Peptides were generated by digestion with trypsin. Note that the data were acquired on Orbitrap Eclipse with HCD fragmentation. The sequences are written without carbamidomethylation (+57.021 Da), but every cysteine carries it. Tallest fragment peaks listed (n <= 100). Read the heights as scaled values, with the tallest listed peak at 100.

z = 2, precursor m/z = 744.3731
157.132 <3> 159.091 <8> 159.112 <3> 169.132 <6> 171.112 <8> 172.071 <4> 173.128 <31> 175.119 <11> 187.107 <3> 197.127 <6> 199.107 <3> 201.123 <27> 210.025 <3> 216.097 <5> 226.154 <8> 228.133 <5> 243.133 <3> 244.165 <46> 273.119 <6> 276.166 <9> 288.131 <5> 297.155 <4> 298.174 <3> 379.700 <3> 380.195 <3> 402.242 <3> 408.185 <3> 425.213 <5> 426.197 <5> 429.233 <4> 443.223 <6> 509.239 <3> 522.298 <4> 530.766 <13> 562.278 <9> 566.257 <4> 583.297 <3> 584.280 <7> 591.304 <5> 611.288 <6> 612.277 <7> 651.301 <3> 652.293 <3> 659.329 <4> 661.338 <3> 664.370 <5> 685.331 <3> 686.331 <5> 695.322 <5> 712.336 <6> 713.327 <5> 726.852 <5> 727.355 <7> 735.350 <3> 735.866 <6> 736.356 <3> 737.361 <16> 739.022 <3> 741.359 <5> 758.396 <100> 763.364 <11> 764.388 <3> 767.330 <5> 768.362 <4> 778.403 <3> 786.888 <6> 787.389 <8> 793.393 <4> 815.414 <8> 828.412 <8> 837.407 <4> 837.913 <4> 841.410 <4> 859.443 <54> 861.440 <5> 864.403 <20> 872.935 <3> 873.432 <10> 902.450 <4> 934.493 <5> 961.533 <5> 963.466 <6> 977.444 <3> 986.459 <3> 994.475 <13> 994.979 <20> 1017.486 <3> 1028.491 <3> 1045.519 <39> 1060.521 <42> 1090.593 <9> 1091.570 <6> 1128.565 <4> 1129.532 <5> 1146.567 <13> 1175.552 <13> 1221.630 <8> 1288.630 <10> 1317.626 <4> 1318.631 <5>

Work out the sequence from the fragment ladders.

The 2+ precursor ion, m/z 744.3731, has neutral mass 1486.732 Da.

Beginning at water plus a proton (19.018), read the y ions from the C-terminus:
y1 175.119: +156.101 = R
y3 402.242: +227.123 = a gap that may be A + R, or L/I + N, or Q + V (this step gives no order)
y4 562.278: +160.036 = C(+57.02)
y5 661.338: +99.060 = V
y6 758.396: +97.058 = P
y7 859.443: +101.047 = T
y8 1045.519: +186.076 = W
y9 1146.567: +101.048 = T
y11 1317.626: +171.059 = a gap that may be G + N (this step gives no order)
From: last y ion; to: whole peptide (MH+); difference: 170.11 = a gap that may be A + V, or G + L/I (this step gives no order)

b series read N-terminus first; origin at a proton (1.007):
b2 171.112: +170.105 = a gap that may be A + V, or G + L/I (this step gives no order)
b3 228.133: +57.021 = G
b5 443.223: +215.090 = a gap that may be N + T, or Q + S (this step gives no order)

b 228.133 plus y 1146.567 differs from the neutral mass plus two protons by 114.05 = N

These steps get as far as [gap 170.105]GNTWTPVC[gap 227.123]R, leaving the gaps open.

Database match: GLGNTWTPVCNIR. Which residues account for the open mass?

GL accounts for the 170.105 gap (calc. 170.106).
NI accounts for the 227.123 gap (calc. 227.127).
Peptide mass: 1486.735 Da (calculated).

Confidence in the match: almost certain, 99%
Peak labels:
159.09  immonium W
171.11  b2
175.12  y1
228.13  b3
273.12  int(GNT)
298.17  int(TPV)
379.70  y6^2
402.24  y3
425.21  b5-H2O
426.20  b5-NH3
443.22  b5
562.28  y4
584.28  int(PVCNI)
611.29  b6-H2O
612.28  b6-NH3
659.33  y11^2
661.34  y5
712.34  b7-H2O
713.33  b7-NH3
735.87  parent-NH3^2
741.36  y6-NH3
758.40  y6
859.44  y7
1028.49  y8-NH3
1045.52  y8
1128.57  y9-H2O
1129.53  y9-NH3
1146.57  y9
1317.63  y11
1318.63  y11 iso1